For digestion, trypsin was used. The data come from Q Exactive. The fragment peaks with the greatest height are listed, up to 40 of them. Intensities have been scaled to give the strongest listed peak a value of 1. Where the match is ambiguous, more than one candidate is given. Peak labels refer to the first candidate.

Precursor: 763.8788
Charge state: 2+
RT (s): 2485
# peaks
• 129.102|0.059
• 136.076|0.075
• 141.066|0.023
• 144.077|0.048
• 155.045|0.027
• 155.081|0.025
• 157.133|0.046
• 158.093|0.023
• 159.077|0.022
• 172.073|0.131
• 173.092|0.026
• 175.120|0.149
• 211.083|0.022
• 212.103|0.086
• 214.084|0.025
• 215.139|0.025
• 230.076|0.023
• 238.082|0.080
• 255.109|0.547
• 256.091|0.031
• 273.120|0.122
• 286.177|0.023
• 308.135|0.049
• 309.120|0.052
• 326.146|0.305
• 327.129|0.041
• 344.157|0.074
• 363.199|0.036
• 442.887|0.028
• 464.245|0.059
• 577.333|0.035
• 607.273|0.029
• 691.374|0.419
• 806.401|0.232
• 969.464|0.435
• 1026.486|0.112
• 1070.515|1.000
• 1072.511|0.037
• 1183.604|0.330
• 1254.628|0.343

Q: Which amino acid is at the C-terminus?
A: The residue is arginine (R).

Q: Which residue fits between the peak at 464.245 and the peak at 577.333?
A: Spacing 113.088 -> leucine or isoleucine (L/I), residue mass 113.084.

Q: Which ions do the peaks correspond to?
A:
175.120	y1
363.199	y3
464.245	y4
577.333	y5
691.374	y6
806.401	y7
969.464	y8
1070.515	y9
1183.604	y10
1254.628	y11
172.073	b2
273.120	b3
344.157	b4
158.093	y1-NH3
155.045	b2-NH3
255.109	b3-H2O
256.091	b3-NH3
326.146	b4-H2O
327.129	b4-NH3
144.077	a2
141.066	internal-GT-H2O
155.081	internal-TA-H2O
159.077	internal-GT
173.092	internal-TA
215.139	internal-IT
230.076	internal-DN
286.177	internal-TAI
136.076	Imm-Y

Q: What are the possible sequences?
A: NGTAITYDNLTSTR
Certainty: almost certain
Competing matches: none close

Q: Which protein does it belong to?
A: Lipoprotein (FUT82_08365, A0AAE6M7M4, Treponema phagedenis), residues 244 to 257 (shared; other genes: 1).

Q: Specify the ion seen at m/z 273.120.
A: At m/z 273.120: b3, corresponding to the first 3 residues (NGT), charge 1+.

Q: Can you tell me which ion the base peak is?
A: Peak m/z 1070.515 -> y9: the last 9 residues (TYDNLTSTR), charge 1+.

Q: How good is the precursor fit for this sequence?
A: Theoretical m/z 763.8759; mass error +3.8 ppm.